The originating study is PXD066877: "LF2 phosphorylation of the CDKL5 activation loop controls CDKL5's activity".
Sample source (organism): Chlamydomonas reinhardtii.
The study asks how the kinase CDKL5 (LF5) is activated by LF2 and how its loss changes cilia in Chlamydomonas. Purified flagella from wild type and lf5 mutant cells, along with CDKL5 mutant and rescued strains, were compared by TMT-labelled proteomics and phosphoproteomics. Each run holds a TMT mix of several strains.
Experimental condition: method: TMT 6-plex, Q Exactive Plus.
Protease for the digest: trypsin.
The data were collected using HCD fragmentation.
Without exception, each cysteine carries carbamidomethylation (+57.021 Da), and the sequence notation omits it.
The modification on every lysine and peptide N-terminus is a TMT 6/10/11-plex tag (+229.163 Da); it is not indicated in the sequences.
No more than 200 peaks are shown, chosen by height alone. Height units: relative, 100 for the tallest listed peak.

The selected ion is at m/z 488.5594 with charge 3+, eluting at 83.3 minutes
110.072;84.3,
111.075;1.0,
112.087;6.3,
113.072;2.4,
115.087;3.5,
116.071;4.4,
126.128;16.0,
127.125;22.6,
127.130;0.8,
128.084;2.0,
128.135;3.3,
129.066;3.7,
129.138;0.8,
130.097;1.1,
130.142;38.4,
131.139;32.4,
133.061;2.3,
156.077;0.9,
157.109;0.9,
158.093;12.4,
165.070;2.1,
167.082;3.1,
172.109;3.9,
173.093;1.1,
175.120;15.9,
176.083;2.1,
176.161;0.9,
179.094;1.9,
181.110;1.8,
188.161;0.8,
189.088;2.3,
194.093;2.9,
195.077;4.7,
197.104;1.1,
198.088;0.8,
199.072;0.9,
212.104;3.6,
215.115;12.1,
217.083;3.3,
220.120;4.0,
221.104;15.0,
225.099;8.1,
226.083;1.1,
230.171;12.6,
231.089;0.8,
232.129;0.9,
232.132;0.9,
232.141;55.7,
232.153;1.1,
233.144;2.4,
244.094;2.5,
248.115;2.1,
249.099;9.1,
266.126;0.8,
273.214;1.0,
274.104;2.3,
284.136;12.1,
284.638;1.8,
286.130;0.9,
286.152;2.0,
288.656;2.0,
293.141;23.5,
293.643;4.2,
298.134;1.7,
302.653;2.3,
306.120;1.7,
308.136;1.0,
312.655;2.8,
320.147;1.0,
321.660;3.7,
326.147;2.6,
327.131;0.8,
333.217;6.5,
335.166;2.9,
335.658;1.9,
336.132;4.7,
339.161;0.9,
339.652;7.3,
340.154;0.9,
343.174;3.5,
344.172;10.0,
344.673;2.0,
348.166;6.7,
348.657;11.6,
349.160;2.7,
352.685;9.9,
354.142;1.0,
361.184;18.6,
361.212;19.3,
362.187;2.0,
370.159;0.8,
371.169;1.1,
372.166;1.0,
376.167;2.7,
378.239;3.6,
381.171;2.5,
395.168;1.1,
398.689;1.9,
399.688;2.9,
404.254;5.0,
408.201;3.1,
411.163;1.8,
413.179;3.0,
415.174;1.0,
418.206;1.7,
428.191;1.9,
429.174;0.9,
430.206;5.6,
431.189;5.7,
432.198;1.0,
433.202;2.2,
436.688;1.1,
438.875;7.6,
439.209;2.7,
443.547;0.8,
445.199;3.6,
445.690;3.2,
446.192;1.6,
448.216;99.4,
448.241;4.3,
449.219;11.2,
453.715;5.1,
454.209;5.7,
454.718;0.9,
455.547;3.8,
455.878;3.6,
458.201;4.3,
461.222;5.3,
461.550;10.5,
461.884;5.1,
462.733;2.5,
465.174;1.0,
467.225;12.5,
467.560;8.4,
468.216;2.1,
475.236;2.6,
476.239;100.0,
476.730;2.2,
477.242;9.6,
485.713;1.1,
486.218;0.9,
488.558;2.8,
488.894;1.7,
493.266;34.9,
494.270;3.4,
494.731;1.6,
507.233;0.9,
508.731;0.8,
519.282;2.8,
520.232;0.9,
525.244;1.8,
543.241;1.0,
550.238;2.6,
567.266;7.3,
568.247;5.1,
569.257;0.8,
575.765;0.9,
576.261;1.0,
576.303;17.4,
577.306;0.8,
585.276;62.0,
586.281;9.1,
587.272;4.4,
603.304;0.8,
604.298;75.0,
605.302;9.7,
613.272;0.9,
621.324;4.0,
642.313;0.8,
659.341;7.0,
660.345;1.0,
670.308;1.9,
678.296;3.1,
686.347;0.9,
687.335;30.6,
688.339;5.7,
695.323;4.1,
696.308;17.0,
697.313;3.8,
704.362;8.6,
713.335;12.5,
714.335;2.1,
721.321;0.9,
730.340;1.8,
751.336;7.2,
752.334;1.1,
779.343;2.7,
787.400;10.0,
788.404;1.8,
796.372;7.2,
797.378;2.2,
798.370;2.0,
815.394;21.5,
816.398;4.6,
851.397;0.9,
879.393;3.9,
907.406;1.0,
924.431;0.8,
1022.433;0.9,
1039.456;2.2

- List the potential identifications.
  MDQM[Oxidation]QHSEGR
Estimated confidence: very strong, 99%

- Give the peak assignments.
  [(110.07, "imm(H)"), (111.08, "imm(H) 13C"), (112.09, "imm(R-NH3)"), (126.13, "reporter ion"), (127.13, "reporter ion"), (127.13, "reporter ion"), (128.14, "reporter ion"), (129.14, "reporter ion"), (130.14, "reporter ion"), (131.14, "reporter ion"), (157.11, "y1-H2O"), (158.09, "y1-NH3"), (175.12, "y1"), (189.09, "internal SE-CO"), (197.10, "internal HS-CO"), (199.07, "internal SE-H2O"), (215.12, "y2-NH3"), (217.08, "internal SE"), (225.10, "internal HS"), (230.17, "cleaved tag"), (232.14, "y2"), (233.14, "y2 13C"), (244.09, "internal DQ"), (266.13, "internal QH"), (274.10, "internal SEG"), (284.14, "y5-H2O(2+)"), (284.64, "y5-H2O(2+) 13C"), (293.14, "y5(2+)"), (293.64, "y5(2+) 13C"), (333.22, "a1"), (336.13, "internal HSE-H2O"), (343.17, "y3-H2O"), (348.17, "y6-H2O(2+)"), (348.66, "y6-NH3(2+)"), (349.16, "y6-NH3(2+) 13C"), (354.14, "internal HSE"), (361.18, "y3"), (361.21, "b1"), (362.19, "y3 13C"), (411.16, "internal HSEG"), (430.21, "y4-H2O"), (431.19, "y4-NH3"), (448.22, "y4"), (448.24, "a2"), (449.22, "y4 13C"), (467.23, "parent-CH4SO(3+)"), (467.56, "parent-CH4SO(3+) 13C"), (476.24, "b2"), (477.24, "b2 13C"), (485.71, "y8-H2O(2+)"), (486.22, "y8-H2O(2+) 13C"), (488.56, "parent(3+)"), (488.89, "parent(3+) 13C"), (508.73, "b6(2+)"), (543.24, "b7-H2O(2+)"), (567.27, "y5-H2O"), (568.25, "y5-NH3"), (576.30, "a3"), (577.31, "a3 13C"), (585.28, "y5"), (586.28, "y5 13C"), (587.27, "b3-NH3"), (604.30, "b3"), (605.30, "b3 13C"), (687.34, "b4-CH4SO"), (688.34, "b4-CH4SO 13C"), (695.32, "y6-H2O"), (696.31, "y6-NH3"), (697.31, "y6-NH3 13C"), (713.34, "y6"), (714.34, "y6 13C"), (751.34, "b4"), (752.33, "b4 13C"), (796.37, "y7-CH4SO"), (797.38, "y7-CH4SO 13C"), (815.39, "b5-CH4SO"), (816.40, "b5-CH4SO 13C"), (851.40, "a5"), (879.39, "b5"), (924.43, "y8-CH4SO"), (1039.46, "y9-CH4SO")]

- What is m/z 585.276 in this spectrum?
  m/z 585.276 = y5; the last 5 residues (HSEGR), charge 1+.

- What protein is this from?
  isocitrate lyase (CHLRE_06g282800v5, A8J244), residues 119 to 128; the same sequence is also encoded elsewhere (other genes: 1).